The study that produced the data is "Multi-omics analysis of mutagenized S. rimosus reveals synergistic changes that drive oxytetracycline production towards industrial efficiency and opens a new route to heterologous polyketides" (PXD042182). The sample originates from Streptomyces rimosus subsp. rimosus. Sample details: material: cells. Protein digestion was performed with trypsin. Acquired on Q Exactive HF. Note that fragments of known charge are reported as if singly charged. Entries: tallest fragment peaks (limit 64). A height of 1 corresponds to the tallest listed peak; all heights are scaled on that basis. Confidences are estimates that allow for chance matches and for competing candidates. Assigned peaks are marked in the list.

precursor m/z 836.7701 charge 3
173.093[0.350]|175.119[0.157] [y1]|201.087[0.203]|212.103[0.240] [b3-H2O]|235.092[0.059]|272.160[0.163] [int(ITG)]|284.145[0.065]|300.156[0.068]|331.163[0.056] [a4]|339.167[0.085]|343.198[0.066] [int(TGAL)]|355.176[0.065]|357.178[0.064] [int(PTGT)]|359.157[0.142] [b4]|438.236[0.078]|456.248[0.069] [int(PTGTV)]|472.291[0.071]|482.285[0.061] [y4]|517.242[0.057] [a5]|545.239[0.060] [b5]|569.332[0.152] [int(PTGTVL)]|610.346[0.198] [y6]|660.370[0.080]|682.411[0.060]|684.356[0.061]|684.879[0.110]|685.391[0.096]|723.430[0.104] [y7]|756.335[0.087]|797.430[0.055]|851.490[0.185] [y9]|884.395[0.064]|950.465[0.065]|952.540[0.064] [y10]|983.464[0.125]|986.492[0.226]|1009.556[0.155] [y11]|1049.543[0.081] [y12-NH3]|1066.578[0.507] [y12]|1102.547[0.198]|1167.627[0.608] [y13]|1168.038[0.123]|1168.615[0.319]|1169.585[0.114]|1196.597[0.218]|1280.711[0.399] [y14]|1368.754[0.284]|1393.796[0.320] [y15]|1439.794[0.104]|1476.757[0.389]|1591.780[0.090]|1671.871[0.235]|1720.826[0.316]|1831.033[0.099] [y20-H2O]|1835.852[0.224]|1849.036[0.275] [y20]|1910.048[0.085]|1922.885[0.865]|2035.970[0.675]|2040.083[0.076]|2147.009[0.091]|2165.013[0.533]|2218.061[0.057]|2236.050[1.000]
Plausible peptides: {"GTAEWDPTGTVLITGGTGALGAHVAR": "99%"}
Modified residues: none
Elemental formula: C109H174N32O36
Monoisotopic mass: 2507.2769 Da
Share of listed intensity explained: 35%
Bonds covered: 14 of 25
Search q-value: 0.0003
Protein match: Erythronolide synthase, modules 1 and 2 (eryA4, A0ABY3YT70)
Protein's organism: Streptomyces rimosus
Residues the ladder does not order: G1-E4, P7-V11, G18-A19, G21-A22, H23-A25